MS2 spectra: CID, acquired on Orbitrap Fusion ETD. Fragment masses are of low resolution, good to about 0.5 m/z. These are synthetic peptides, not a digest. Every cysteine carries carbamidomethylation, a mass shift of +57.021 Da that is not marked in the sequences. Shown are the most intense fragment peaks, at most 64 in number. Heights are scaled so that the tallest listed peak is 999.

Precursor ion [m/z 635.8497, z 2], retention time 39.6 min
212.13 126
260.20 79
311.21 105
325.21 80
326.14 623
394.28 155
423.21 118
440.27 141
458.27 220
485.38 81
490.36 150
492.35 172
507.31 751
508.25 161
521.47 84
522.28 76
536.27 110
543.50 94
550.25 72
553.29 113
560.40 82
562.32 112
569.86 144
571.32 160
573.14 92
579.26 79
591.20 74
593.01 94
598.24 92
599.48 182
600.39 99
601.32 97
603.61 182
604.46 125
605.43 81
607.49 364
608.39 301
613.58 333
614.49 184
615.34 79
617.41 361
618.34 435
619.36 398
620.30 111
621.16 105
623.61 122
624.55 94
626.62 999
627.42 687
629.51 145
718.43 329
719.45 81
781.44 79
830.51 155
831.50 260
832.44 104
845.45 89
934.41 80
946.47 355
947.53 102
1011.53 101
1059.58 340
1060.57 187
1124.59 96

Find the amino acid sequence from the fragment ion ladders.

The precursor, m/z 635.8497 with charge state 2+, has neutral mass 1269.685 Da.

The y series goes from the C-terminus, and its starting value is water plus a proton (19.018):
y2 260.20: +241.18 = maybe K/Q + L/I; order not shown
y4 490.36: +230.16 = maybe D + D, or E + T, or M + V; order not shown
y5 619.36: +129.00 = E
y6 718.43: +99.07 = V
y7 831.50: +113.07 = L/I
y8 946.47: +114.97 = D
y9 1059.58: +113.11 = L/I
Remaining mass between the last y ion and MH+: 211.11 = maybe N + P; order not shown

b series (read from the N-terminus; start 1.007, a proton):
b2 212.13: +211.12 = maybe N + P; order not shown
b3 325.21: +113.08 = L/I
b4 440.27: +115.06 = D
b5 553.29: +113.02 = L/I
b7 781.44: +228.15 = maybe D + L/I, or E + V, or M + P, or N + N; order not shown
b9 1011.53: +230.09 = maybe D + D, or E + T, or M + V; order not shown
b10 1124.59: +113.06 = L/I
Between the last b ion and the whole peptide (MH+ - H2O): 128.09 = K/Q

Sequence with mass gaps: <gap 211.12>LDLVE<gap 230.09>L(K/Q). Mass does not tell L from I, so L stands for either.

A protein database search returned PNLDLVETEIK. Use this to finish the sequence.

PN weighs 211.096, for the gap of 211.12.
TE weighs 230.090, for the gap of 230.09.
Peptide mass: 1269.682 Da (calculated).

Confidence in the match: 99%
Matched peaks: 260.20 = y2, 490.36 = y4, 619.36 = y5, 718.43 = y6, 831.50 = y7, 946.47 = y8, 1059.58 = y9, 212.13 = b2, 325.21 = b3, 440.27 = b4, 553.29 = b5, 781.44 = b7, 1011.53 = b9, 1124.59 = b10, 423.21 = b4-NH3, 536.27 = b5-NH3, 626.62 = prec-H2O²⁺, 620.30 = y5 iso1, 719.45 = y6 iso1, 832.44 = y7 iso1, 947.53 = y8 iso1, 1060.57 = y9 iso1